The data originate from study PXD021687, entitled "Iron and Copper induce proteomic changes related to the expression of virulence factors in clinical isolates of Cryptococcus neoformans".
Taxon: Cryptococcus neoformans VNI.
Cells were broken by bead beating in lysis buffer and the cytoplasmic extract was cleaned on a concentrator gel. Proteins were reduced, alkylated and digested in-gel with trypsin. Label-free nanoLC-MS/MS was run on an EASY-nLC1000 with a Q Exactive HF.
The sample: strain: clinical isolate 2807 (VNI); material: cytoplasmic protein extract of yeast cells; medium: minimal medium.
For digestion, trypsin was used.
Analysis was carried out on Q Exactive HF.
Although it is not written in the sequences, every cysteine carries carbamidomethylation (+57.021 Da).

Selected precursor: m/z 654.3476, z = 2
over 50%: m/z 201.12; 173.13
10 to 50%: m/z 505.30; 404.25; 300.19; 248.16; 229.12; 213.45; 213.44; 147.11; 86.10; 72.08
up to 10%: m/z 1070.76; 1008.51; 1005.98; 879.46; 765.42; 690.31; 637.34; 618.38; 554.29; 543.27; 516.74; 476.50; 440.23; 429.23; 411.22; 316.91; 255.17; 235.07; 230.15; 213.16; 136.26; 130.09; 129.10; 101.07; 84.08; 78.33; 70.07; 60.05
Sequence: SLVENM(+15.99)ITGVTK (prob. 0.99)
PTMs: oxidation on M6 | Formula: C55H98N14O20S | Explained intensity: 82% | Bond coverage: 9 of 11 | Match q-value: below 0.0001 | Protein's organism: Cryptococcus neoformans | Neutral mass: 1306.681 Da | Stretches of unproven order: S1-L2, G9-V10
Ion assignments: 147.11 -> y1, 248.16 -> y2, 404.25 -> y4, 505.30 -> y5, 618.38 -> y6, 765.42 -> y7, 879.46 -> y8, 440.23 -> y8^2, 1008.51 -> y9, 554.29 -> y10^2, 201.12 -> b2, 300.19 -> b3, 429.23 -> b4, 543.27 -> b5, 690.31 -> b6, 129.10 -> y1-H2O, 130.09 -> y1-NH3, 230.15 -> y2-H2O, 411.22 -> b4-H2O, 60.05 -> a1, 173.13 -> a2, 213.16 -> int LV, 229.12 -> int VE, 72.08 -> imm(V), 84.08 -> imm(K-NH3), 86.10 -> imm(L/I)